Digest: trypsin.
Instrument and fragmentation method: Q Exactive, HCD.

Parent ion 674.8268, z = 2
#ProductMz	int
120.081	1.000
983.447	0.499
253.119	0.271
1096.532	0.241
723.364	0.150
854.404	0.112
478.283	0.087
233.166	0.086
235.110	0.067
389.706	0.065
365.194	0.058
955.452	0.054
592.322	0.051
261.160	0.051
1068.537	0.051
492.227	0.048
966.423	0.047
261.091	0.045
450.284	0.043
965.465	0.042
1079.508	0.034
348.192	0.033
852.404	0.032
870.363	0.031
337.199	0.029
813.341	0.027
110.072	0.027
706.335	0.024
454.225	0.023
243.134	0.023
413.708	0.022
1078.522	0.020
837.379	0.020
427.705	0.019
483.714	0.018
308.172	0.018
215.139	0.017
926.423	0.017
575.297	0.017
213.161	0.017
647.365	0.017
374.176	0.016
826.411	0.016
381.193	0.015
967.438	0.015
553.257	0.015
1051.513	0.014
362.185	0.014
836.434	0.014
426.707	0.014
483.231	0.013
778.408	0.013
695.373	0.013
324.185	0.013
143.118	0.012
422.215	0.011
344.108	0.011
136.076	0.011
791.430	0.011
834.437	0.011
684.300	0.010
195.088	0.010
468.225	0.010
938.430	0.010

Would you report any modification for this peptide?
No, none to report.

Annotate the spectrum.
253.119 = y2; 365.194 = b4; 478.283 = b5; 592.322 = b6; 723.364 = b7; 362.185 = b7(2+); 854.404 = b8; 427.705 = b8(2+); 983.447 = b9; 492.227 = b9(2+); 1096.532 = b10; 235.110 = y2-H2O; 348.192 = y3-H2O; 967.438 = y8-NH3; 575.297 = b6-NH3; 706.335 = b7-NH3; 837.379 = b8-NH3; 966.423 = b9-NH3; 483.714 = b9-NH3(2+); 1078.522 = b10-H2O; 1079.508 = b10-NH3; 143.118 = a2; 337.199 = a4; 450.284 = a5; 695.373 = a7; 826.411 = a8; 955.452 = a9; 1068.537 = a10; 195.088 = int. GH; 215.139 = int. EL-CO; 233.166 = int. LF-CO; 243.134 = int. EL; 261.091 = int. ME; 261.160 = int. LF; 308.172 = int. LGH; 374.176 = int. MEL; 422.215 = int. GHIN; 110.072 = immonium H; 120.081 = immonium F

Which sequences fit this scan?
GLGHINMMELFS
Estimated confidence: confident

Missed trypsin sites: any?
No missed sites.

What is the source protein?
Phosphoenolpyruvate carboxykinase, cytosolic [GTP] (PCK1, P35558), residues 568 to 579.

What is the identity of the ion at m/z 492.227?
The identity of the m/z 492.227 peak is b9(2+): the first 9 residues (GLGHINMME), charge 2+.